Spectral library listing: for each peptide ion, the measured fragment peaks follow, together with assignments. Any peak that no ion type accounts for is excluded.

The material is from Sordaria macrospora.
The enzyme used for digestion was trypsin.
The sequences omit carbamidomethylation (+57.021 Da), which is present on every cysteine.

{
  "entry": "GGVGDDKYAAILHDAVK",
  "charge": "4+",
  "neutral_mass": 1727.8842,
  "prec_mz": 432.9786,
  "peaks": [[129.102, 100, "y1-H2O"], [130.086, 27, "y1-NH3"], [136.075, 22, "immonium Y"], [147.113, 31, "y1"], [285.155, 19, "y5++"], [306.144, 6, "b7-H2O++"], [317.218, 13, "y3"], [324.128, 14, "int(HDA)"], [341.698, 11, "y6++"], [366.175, 7, "int(LHD)"], [423.199, 16, "int(HDAV)"], [437.214, 8, "int(LHDA)"], [448.580, 10, "y12+++"], [469.275, 6, "y9++"], [505.932, 20, "y14+++"], [569.303, 61, "y5"], [682.387, 63, "y6"], [795.470, 16, "y7"], [866.503, 15, "y8"], [937.545, 16, "y9"], [1100.597, 20, "y10"], [1343.728, 7, "y12"]]
}
Reliability: high

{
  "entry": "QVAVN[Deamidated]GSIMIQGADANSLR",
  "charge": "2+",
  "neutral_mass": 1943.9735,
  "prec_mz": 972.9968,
  "peaks": [[143.118, 3, "int(VA-CO)"], [171.113, 2, "int(VA)"], [175.119, 11, "y1"], [200.139, 21, "a2"], [210.124, 6, "b2-H2O"], [211.107, 3, "b2-NH3"], [228.134, 21, "b2"], [260.089, 3, "int(N[Deamidated]GS)"], [272.124, 2, "int(VN[Deamidated]G)"], [281.161, 13, "b3-H2O"], [282.145, 10, "b3-NH3"], [299.171, 35, "b3"], [375.238, 3, "y3"], [380.230, 10, "b4-H2O"], [381.213, 10, "b4-NH3"], [398.240, 6, "b4"], [489.278, 5, "y4"], [495.254, 9, "b5-H2O"], [560.315, 25, "y5"], [657.317, 3, "b7"], [675.343, 8, "y6"], [746.374, 6, "y7"], [803.400, 42, "y8"], [914.431, 12, "y9-NH3"], [931.459, 42, "y9"], [963.991, 17, "precursor-H2O++"], [1044.542, 41, "y10"], [1158.551, 2, "y11-NH3"], [1175.585, 58, "y11"], [1288.662, 19, "y12"], [1375.702, 16, "y13"], [1432.719, 38, "y14"], [1547.750, 100, "y15"], [1646.820, 25, "y16"], [1717.853, 26, "y17"]]
}
Reliability: high

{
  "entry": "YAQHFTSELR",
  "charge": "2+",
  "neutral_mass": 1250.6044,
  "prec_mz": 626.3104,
  "peaks": [[101.069, 36, "immonium Q"], [110.072, 51, "immonium H"], [120.081, 26, "immonium F"], [136.076, 35, "immonium Y"], [175.119, 44, "y1"], [207.114, 33, "a2"], [288.202, 48, "y2"], [445.231, 35, "y7++"], [544.771, 13, "y9++"], [605.326, 65, "y5"], [647.297, 10, "b5"], [752.393, 100, "y6"], [889.453, 81, "y7"], [1000.488, 60, "y8-NH3"], [1017.508, 17, "y8"]]
}
Reliability: high

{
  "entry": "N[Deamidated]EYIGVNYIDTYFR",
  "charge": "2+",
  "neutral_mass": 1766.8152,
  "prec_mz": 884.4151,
  "peaks": [[136.076, 26, "immonium Y"], [175.119, 5, "y1"], [217.082, 7, "a2"], [245.076, 32, "b2"], [249.159, 11, "int(YI-CO)"], [271.141, 1, "int(GVN)"], [277.154, 5, "int(YI)"], [322.187, 2, "y2"], [334.175, 4, "int(YIG)"], [380.144, 4, "a3"], [390.129, 1, "b3-H2O"], [408.140, 22, "b3"], [434.205, 1, "int(GVNY)"], [485.249, 2, "y3"], [493.228, 4, "a4"], [521.221, 3, "b4"], [550.250, 4, "a5"], [578.247, 3, "b5"], [586.298, 19, "y4"], [649.317, 2, "a6"], [677.316, 2, "b6"], [701.324, 12, "y5"], [814.408, 14, "y6"], [977.474, 16, "y7"], [1073.498, 1, "y8-H2O"], [1074.488, 5, "y8-NH3"], [1091.521, 45, "y8"], [1190.578, 14, "y9"], [1230.584, 4, "y10-NH3"], [1247.607, 100, "y10"], [1360.693, 21, "y11"]]
}
Reliability: high